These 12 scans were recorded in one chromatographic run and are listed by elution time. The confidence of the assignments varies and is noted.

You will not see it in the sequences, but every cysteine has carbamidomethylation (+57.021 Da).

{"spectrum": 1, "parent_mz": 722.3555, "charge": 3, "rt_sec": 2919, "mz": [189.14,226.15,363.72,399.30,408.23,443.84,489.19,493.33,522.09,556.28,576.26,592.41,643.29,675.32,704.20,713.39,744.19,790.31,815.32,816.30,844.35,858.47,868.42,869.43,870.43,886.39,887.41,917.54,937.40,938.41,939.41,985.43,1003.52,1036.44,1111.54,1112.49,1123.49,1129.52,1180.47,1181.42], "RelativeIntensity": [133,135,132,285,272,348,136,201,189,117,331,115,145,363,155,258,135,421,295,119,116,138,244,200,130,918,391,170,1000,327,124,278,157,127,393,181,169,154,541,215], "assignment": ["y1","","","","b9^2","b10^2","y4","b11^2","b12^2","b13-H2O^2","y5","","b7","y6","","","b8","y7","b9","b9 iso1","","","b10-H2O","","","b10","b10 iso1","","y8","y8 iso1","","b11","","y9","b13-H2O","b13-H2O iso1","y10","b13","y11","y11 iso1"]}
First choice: RGTGGVDTAAVGSVFDVSNADR(me)
Estimated confidence: 0.85
Theoretical neutral mass: 2164.0509 Da
Precursor mass error: -2.9 ppm
Backbone bonds with an ion: 13 of 21
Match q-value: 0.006
Precursor neutral mass: 2164.045 Da
Order not shown by the fragments: R1-D7, N19-D21

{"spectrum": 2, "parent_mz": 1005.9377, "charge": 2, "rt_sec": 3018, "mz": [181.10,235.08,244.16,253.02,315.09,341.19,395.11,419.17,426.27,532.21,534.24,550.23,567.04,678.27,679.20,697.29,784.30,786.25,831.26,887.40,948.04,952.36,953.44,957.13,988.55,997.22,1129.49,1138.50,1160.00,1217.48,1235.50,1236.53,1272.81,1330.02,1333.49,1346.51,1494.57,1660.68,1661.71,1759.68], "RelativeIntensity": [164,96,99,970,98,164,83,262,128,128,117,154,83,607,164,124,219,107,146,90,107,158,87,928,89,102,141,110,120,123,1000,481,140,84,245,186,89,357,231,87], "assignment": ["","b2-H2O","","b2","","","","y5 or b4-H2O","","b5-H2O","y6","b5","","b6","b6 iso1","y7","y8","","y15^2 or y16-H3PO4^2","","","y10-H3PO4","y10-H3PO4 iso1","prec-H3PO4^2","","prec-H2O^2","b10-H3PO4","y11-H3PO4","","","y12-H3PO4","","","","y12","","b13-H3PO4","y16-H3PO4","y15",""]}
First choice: HDPSLQPWS(ph)VSYDGGSAK
Estimated confidence: 0.80
Alternative assignments: HDPSLQPWSVS(ph)YDGGSAK, probability 0.15
Precursor neutral mass: 2009.861 Da

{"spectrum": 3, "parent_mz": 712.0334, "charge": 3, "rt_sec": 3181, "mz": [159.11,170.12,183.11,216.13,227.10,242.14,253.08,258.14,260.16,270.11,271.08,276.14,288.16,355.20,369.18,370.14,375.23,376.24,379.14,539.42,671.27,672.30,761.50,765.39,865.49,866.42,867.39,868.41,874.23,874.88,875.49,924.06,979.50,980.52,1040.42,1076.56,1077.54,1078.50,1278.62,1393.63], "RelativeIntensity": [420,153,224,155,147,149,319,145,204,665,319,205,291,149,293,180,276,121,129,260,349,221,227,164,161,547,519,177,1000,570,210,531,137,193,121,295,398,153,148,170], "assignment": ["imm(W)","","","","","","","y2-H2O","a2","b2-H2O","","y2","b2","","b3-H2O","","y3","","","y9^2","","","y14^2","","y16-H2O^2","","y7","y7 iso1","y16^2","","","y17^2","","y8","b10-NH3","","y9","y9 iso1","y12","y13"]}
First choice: WTVPEKDGGSPITN(deam)YIVEK
Estimated confidence: 0.40
Alternative assignments: WTVPEKDGGSPITNYIVEK with an M+1 precursor, probability 0.10
Precursor neutral mass: 2133.078 Da

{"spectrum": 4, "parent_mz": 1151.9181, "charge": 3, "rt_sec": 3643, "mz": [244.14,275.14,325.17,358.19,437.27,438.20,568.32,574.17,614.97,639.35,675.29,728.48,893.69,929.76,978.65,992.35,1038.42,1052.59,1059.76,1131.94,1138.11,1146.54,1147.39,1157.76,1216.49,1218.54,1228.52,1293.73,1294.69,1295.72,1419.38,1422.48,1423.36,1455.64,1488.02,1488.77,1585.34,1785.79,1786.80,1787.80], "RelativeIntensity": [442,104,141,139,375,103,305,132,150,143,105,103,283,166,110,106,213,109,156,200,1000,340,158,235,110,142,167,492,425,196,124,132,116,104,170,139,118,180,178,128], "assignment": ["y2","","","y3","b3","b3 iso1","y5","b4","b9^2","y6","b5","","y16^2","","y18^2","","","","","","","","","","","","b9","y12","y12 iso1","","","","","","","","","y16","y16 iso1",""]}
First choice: IWHHTFYNELR(cit)VAPEEHPTLLTEAPLNPK
Estimated confidence: 0.70
Alternative assignments: IWHHTFYNELRVAPEEHPTLLTEAPLNPK with an M+1 precursor, probability 0.05
Precursor neutral mass: 3452.732 Da

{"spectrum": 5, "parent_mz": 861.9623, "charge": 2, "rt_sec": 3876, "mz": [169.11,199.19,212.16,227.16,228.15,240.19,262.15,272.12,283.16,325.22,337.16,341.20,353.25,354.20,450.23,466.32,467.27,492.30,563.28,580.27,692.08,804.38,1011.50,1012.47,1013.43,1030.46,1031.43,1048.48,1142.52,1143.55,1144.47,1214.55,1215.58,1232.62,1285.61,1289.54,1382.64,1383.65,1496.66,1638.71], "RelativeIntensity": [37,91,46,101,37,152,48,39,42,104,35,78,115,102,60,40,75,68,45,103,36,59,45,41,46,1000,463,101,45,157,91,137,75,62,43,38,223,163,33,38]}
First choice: not identified
Precursor neutral mass: 1721.910 Da

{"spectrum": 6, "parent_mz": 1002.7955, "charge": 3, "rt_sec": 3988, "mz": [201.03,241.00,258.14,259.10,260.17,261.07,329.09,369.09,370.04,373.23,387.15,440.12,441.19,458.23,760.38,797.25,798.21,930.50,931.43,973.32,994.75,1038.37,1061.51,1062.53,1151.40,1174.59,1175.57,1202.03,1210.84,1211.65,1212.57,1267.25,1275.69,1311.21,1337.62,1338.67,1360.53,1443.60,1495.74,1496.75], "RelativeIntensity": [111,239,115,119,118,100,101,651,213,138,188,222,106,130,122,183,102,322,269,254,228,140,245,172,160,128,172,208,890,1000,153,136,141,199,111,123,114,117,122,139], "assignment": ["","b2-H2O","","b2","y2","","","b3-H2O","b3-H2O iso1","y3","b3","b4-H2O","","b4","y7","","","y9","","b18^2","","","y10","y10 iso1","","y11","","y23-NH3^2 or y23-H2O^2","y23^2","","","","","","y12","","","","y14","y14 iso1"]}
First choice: EEQAEPDGTEEAD(-h2o)KSAYLMGLNSADLLK
Estimated confidence: 0.10
Alternative assignments: EEQAEPD(-h2o)GTEEADKSAYLMGLNSADLLK, probability 0.10; EEQAEPDGT(-h2o)EEADKSAYLMGLNSADLLK, probability 0.05
Precursor neutral mass: 3005.365 Da

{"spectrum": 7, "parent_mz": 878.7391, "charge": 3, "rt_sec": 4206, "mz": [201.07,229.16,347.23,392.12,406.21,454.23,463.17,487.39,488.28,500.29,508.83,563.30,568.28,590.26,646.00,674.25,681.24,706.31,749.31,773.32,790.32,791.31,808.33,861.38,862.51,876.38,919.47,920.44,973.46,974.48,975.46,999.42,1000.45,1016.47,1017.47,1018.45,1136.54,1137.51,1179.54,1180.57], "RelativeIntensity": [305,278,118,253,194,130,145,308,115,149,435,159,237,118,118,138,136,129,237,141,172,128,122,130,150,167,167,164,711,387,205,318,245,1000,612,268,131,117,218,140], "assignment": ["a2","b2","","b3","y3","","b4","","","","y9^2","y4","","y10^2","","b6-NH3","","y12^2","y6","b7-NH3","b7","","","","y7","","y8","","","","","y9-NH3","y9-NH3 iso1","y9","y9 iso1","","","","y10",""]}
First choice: DLYANNVMSGGTTMYPGIADR(cit)MQK
Estimated confidence: 0.90
Alternative assignments: DLYANNVMSGGTTMYPGIADRMQ(deam)K, probability 0.05
Theoretical neutral mass: 2633.1924 Da
Precursor mass error: +1.2 ppm
Backbone bonds with an ion: 12 of 23
Precursor neutral mass: 2633.195 Da
Order not shown by the fragments: D1-L2, N5-V7, M8-T12, T13-M14, A19-D20, M22-K24

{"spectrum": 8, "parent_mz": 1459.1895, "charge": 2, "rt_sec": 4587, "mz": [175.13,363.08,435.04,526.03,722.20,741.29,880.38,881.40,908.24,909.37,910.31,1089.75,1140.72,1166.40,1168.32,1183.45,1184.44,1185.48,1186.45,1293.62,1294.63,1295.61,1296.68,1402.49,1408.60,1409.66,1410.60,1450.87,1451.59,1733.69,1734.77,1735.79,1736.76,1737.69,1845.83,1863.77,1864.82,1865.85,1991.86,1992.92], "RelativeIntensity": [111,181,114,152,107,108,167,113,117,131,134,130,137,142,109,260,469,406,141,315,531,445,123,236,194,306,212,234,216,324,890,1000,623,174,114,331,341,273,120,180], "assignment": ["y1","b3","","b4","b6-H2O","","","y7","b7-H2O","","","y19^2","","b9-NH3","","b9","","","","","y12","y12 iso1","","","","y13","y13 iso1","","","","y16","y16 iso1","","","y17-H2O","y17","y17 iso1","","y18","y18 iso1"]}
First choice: DSCYLTWKEPLDDGGSVITN(deam)YVVER
Estimated confidence: 0.55
Precursor neutral mass: 2916.364 Da

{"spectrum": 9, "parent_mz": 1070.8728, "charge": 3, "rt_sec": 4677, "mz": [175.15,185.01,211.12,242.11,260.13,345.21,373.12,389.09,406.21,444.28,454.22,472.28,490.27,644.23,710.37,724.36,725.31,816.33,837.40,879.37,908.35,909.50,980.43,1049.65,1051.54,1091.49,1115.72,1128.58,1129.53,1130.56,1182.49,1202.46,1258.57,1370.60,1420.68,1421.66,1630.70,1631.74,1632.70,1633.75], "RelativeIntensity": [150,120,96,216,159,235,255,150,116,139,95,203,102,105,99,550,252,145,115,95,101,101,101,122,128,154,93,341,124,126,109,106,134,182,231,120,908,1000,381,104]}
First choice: none found
Precursor neutral mass: 3209.597 Da

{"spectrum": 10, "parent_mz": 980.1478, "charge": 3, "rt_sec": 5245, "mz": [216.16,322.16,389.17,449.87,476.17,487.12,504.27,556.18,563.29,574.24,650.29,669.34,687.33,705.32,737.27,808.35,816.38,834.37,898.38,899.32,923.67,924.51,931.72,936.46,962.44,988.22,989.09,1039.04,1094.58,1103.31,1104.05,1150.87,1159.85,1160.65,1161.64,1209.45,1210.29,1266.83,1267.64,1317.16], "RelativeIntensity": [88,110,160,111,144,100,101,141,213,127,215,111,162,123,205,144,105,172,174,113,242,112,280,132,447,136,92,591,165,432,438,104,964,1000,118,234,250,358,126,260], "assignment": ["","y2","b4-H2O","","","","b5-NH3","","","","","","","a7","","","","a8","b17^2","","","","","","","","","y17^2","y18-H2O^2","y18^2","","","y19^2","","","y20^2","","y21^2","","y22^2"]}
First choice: ASFTNVLETEFTVSGLVEDQ(deam)RYEFR
Estimated confidence: 0.25
Precursor neutral mass: 2937.422 Da

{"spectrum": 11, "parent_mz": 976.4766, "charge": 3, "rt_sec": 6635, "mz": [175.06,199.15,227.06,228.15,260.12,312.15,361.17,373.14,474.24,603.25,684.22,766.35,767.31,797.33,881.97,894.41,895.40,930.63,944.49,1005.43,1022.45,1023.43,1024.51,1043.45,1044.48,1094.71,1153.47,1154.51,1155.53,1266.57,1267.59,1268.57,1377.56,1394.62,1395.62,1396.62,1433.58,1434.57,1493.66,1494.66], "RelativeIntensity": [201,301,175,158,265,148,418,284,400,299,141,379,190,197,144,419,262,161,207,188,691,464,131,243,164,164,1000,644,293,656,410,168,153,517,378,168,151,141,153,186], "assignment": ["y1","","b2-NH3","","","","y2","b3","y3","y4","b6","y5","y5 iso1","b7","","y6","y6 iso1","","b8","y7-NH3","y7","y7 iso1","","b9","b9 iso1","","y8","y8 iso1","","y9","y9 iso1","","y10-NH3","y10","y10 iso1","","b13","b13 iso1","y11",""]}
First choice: DKEPDVLFVGDSMVQLMQQYEIWR with an M+1 precursor
Estimated confidence: 0.90
Theoretical neutral mass: 2925.4041 Da
Backbone bonds with an ion: 16 of 23
Precursor neutral mass: 2926.408 Da (M+1 peak)
Order not shown by the fragments: D1-E3, P4-V6, G10-M13

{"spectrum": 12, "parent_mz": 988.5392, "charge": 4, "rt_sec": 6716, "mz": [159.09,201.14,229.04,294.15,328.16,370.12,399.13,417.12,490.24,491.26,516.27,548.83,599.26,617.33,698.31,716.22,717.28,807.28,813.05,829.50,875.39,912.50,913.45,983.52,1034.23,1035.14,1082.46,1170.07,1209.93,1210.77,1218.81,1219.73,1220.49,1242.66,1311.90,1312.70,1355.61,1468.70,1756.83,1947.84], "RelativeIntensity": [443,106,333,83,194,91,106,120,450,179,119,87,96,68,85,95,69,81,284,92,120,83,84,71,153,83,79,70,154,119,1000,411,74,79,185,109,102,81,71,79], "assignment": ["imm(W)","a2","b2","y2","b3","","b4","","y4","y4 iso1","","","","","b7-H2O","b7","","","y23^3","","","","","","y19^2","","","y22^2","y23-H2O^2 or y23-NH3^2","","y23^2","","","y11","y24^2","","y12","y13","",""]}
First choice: VEVAPGYVVTVLTWPGTNPTLSSILLNSHTDVVPVFK with an M+1 precursor
Estimated confidence: 0.90
Theoretical neutral mass: 3949.1241 Da
Backbone bonds with an ion: 13 of 36
Precursor neutral mass: 3950.128 Da (M+1 peak)
Order not shown by the fragments: V1-E2, P5-Y7, V8-T13, G16-N18, P19-I24, N27-V33, P34-V35, F36-K37

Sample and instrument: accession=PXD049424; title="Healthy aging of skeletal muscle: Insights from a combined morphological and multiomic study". Species sampled: Homo sapiens. Sample details: material: skeletal muscle biopsy; clinical group: healthy (no neuromuscular disorder); extract: whole tissue protein lysate, tryptic digest. enzyme=trypsin. The fragmentation method was HCD, and the measurements were made on Orbitrap Fusion Lumos. Fragment m/z values are accurate only to about 0.5.